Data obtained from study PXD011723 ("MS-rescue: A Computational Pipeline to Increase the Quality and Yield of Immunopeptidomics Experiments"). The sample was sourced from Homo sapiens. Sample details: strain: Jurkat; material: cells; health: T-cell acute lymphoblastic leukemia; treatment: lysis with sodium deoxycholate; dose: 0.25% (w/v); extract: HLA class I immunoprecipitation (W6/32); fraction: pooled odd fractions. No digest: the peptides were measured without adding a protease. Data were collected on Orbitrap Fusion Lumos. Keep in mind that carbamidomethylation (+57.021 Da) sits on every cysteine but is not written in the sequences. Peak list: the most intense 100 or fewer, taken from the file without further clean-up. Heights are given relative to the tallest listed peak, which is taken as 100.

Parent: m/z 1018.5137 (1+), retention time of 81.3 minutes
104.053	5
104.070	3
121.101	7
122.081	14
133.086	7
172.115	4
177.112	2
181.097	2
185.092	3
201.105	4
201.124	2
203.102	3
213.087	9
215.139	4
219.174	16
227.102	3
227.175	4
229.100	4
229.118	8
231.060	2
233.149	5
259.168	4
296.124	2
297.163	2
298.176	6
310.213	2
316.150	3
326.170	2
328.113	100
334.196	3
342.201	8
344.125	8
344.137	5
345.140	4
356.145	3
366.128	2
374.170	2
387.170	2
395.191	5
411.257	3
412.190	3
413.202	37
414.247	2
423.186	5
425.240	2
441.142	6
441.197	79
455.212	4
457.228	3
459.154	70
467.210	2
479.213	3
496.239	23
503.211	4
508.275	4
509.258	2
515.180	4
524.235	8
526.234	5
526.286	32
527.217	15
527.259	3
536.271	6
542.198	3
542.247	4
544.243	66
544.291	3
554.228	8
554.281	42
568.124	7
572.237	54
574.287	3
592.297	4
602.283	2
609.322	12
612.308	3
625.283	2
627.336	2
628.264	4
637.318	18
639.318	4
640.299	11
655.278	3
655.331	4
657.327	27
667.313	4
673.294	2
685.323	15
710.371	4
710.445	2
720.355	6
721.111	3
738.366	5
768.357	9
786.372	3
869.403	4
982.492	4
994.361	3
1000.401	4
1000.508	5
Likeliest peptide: MPDDLLTTL
Match probability: 99%
Calculated mass: 1017.5052 Da; Share of listed intensity explained: 57%; Bond coverage: 6 of 8; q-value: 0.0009; From protein: Cyclic AMP-dependent transcription factor ATF-4 (ATF4, P18848); Taxon: Homo sapiens; Observed mass: 1017.506 Da; Order not shown by the fragments: M1-P2, T8-L9
Interpreted peaks: 104.053 is imm. M; 201.105 is a2; 215.139 is y2-H2O; 229.100 is b2; 233.149 is y2; 328.113 is internal PDD; 334.196 is y3; 342.201 is internal DLL; 344.125 is b3; 441.142 is b4-H2O; 441.197 is internal PDDL; 457.228 is internal DDLL; 459.154 is b4; 544.243 is a5; 554.228 is b5-H2O; 554.281 is internal PDDLL; 572.237 is b5; 655.331 is internal PDDLLT; 657.327 is a6; 667.313 is b6-H2O; 685.323 is b6; 768.357 is b7-H2O; 786.372 is b7; 869.403 is b8-H2O; 1000.508 is precursor-H2O